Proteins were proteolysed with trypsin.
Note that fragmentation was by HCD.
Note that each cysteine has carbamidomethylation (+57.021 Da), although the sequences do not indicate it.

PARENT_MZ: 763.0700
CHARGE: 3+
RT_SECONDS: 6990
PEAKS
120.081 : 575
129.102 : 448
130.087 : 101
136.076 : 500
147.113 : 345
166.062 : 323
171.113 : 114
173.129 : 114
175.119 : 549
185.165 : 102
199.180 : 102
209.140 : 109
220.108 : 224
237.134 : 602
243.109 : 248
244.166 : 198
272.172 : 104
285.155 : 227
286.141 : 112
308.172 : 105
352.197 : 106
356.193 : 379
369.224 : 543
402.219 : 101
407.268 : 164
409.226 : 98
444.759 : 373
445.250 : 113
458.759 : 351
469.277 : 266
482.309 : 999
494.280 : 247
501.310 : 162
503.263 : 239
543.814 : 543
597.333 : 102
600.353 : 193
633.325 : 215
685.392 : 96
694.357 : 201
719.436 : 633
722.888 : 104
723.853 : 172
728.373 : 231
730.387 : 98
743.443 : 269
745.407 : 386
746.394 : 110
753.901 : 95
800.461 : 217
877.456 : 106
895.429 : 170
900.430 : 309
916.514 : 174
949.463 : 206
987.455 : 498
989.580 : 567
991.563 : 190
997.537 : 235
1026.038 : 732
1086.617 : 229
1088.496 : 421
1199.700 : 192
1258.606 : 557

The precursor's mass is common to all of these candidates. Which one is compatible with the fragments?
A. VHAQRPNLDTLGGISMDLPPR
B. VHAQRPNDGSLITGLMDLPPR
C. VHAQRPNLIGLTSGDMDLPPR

Choice C, VHAQRPNLIGLTSGDMDLPPR. Matched b and y ions stand at 12 for A, 11 for B and 20 for C.

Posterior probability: 99%
Assigned peaks:
171.113	internal IG
175.119	y1
209.140	a2
237.134	b2
272.172	y2
308.172	b3
352.197	y3-NH3
369.224	y3
402.219	b7 2+
458.759	b8 2+
482.309	y4
543.814	b10 2+
597.333	y5
600.353	b11 2+
685.392	b13-H2O 2+
728.373	y6
900.430	y8
916.514	b8
987.455	y9
1026.038	y19 2+
1086.617	b10
1088.496	y10
1199.700	b11
1258.606	y12